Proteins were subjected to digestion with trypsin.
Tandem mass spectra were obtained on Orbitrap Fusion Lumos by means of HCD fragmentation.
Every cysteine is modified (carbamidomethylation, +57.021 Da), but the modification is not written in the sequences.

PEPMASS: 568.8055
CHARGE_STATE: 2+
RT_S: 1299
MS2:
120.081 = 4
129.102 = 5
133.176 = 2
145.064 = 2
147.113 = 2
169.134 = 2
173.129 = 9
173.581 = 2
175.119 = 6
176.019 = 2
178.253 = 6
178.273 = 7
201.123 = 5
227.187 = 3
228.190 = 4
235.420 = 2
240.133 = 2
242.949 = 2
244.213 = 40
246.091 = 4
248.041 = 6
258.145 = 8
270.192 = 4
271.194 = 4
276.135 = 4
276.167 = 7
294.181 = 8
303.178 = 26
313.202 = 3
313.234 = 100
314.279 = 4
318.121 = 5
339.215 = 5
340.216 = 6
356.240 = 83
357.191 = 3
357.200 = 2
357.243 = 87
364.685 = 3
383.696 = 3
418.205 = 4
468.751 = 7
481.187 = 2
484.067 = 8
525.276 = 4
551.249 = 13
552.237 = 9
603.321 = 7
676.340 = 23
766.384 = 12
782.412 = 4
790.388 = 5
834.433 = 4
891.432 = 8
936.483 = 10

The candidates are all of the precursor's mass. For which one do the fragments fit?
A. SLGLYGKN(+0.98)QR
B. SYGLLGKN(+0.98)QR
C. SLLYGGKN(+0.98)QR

A

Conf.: 99%
Fragment annotation:
173.129  a2
175.119  y1
201.123  b2
240.133  b3-H2O
258.145  b3
303.178  y2
383.696  y6++
418.205  y3
468.751  y8++
603.321  y5
766.384  y6
834.433  b8
936.483  y8